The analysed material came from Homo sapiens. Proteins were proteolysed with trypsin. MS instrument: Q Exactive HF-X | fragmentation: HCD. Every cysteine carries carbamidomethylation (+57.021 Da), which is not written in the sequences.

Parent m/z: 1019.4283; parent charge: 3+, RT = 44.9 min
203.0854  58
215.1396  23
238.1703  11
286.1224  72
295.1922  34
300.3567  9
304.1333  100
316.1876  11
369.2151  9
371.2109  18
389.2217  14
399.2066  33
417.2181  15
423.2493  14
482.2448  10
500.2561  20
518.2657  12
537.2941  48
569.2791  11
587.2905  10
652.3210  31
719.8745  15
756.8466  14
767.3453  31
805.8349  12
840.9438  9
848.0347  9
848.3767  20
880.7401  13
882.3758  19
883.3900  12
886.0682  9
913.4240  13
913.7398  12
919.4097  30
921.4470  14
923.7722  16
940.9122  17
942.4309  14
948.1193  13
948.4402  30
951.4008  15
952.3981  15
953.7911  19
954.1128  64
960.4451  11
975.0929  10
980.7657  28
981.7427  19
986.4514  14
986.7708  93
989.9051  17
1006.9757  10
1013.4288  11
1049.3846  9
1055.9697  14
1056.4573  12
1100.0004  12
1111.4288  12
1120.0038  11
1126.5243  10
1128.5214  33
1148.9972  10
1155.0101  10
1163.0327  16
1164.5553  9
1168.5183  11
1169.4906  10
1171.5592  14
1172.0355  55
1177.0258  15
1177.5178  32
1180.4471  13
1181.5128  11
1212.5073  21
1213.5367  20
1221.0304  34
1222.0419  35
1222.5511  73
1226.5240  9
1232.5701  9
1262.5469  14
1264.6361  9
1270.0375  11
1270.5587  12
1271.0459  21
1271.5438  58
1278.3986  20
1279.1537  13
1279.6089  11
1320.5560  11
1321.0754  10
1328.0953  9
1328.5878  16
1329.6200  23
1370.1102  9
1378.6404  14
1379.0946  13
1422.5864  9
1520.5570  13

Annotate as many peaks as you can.
203.0854: b2, 215.1396: int(TL), 238.1703: y2, 286.1224: b3-H2O, 295.1922: y3, 304.1333: b3, 316.1876: int(TLT), 389.2217: a4, 399.2066: b4-H2O, 417.2181: b4, 423.2493: y4, 482.2448: b10-NH3^2, 500.2561: b5-H2O, 518.2657: b5, 537.2941: y5, 587.2905: b6-H2O, 652.3210: y6, 719.8745: b14^2, 767.3453: y7, 840.9438: b16^2, 848.3767: b9, 882.3758: y8, 951.4008: y9-H3PO4, 952.3981: y9-H3PO4 13C, 986.7708: precursor-H3PO4^3, 989.9051: y17-H3PO4^2, 1013.4288: precursor-H2O^3, 1055.9697: y18-H3PO4^2, 1111.4288: y10-H3PO4, 1148.9972: y20-H3PO4^2, 1221.0304: y22-H3PO4^2, 1271.5438: y23-H3PO4^2, 1328.0953: y24-H3PO4^2, 1328.5878: y24-H3PO4^2 13C, 1520.5570: y13-H3PO4

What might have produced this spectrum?
- MATLTSGGEK[Label:2H(4)]PNK[Label:2H(4)]DLES[Phospho]CS[Phospho]DDDNQGSK[Label:2H(4)] | near certain

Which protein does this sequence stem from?
G patch domain-containing protein 4 (GPATCH4, Q5T3I0), residues 112 to 138.

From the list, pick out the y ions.
y2, y3, y4, y5, y6, y7 and y8.